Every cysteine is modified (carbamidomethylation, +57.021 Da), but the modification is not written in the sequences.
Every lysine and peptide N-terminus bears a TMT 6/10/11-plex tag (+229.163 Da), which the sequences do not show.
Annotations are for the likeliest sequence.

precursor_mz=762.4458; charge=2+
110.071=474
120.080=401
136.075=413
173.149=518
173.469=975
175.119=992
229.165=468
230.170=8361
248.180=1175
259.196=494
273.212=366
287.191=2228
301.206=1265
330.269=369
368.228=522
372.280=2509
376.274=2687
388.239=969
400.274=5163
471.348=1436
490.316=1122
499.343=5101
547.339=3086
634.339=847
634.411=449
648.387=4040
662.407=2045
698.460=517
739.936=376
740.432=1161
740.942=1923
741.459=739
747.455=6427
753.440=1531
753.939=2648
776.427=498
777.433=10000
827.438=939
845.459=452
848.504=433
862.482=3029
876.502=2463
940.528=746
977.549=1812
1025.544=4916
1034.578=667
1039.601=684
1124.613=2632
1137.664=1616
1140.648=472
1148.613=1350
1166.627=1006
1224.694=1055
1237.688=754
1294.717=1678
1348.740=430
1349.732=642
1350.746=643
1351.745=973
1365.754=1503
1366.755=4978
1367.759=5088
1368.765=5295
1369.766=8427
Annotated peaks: Y immonium = 136.075, intact tag = 230.170, a(1) = 259.196, b(1) = 287.191, a(2) = 372.280, y(1) = 376.274, b(2) = 400.274, a(3) = 471.348, y(2) = 490.316, b(3) = 499.343, y(3) = 547.339, a(4) = 634.411, y(4) = 648.387, b(4) = 662.407, y(5) = 747.455, precursor-H2O^2 = 753.440, precursor-H2O^2 13C = 753.939, b(5) = 777.433, y(6)-NH3 = 845.459, a(6) = 848.504, y(6) = 862.482, b(6) = 876.502, b(7) = 977.549, y(7) = 1025.544, b(8) = 1034.578, y(8) = 1124.613, b(9) = 1148.613, y(9) = 1237.688
Peptide candidates:
- GLVYDVTGNK, 99%
Theoretical neutral mass: 1522.8761 Da | Intensity explained: 61% | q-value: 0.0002 | From protein: Putative heme binding protein (CTHT_0052070, G0SDK1) | Location: 43-52 | Species: Chaetomium thermophilum | Order not shown by the fragments: none
Apparently also in the isolation window: ASPNVELVTPLR, charge 2, m/z 762.95; its peaks: y(1) = 175.119, b(2) = 388.239, y(6) = 698.460, b(7) = 940.528, b(8) = 1039.601, y(10) = 1137.664, b(9) = 1140.648, y(11) = 1224.694

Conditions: organism=Thermochaetoides thermophila. Sample conditions: strain: CGMCC 3.17990; material: mycelium; medium: CCM medium; time: 3 days growth; temperature: 30, 50 and 55 °C mixed in one TMT set; fraction: 10. Protease used: trypsin. Mass spectrometer Q Exactive Plus, fragmentation HCD.